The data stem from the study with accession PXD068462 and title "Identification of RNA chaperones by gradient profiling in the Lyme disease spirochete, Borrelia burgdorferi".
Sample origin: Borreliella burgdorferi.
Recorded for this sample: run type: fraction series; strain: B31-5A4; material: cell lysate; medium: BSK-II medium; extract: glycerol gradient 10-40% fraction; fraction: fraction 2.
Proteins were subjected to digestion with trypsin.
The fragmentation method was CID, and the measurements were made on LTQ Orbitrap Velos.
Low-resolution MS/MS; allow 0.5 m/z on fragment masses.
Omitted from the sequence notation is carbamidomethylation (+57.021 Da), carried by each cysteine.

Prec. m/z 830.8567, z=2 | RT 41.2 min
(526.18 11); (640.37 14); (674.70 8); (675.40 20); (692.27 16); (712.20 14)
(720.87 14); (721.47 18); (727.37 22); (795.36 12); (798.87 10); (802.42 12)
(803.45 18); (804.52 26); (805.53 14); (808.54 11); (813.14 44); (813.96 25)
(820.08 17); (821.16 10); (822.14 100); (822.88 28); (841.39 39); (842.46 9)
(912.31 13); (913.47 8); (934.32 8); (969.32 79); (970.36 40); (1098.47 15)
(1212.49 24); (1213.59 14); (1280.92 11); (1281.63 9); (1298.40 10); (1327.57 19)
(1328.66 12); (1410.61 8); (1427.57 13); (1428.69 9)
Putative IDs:
  GYLDNEGANSNYESK, 0.99
Modifications: none
Formula: C69H101N19O29
Error: -1.5 ppm
Intensity explained: 66%
Backbone bonds with an ion: 12 of 14
From protein: Outer surface protein D (ospD, Q44725)
Residues: 38-52
Precursor neutral mass: 1659.699 Da
Annotated peaks:
y(4)	526.18
y(5)	640.37
b(6)-17	675.40
b(6)	692.27
y(13)(2+)	720.87
y(6)	727.37
y(14)(2+) or b(8)-18	802.42
prec-18(2+)	822.14
y(7)	841.39
y(7)+i	842.46
y(8)	912.31
y(8)+i	913.47
b(9)	934.32
y(9)	969.32
y(9)+i	970.36
y(10)	1098.47
y(11)	1212.49
y(11)+i	1213.59
b(12)	1298.40
y(12)	1327.57
y(12)+i	1328.66
b(13)-17	1410.61
b(13)	1427.57
b(13)+i	1428.69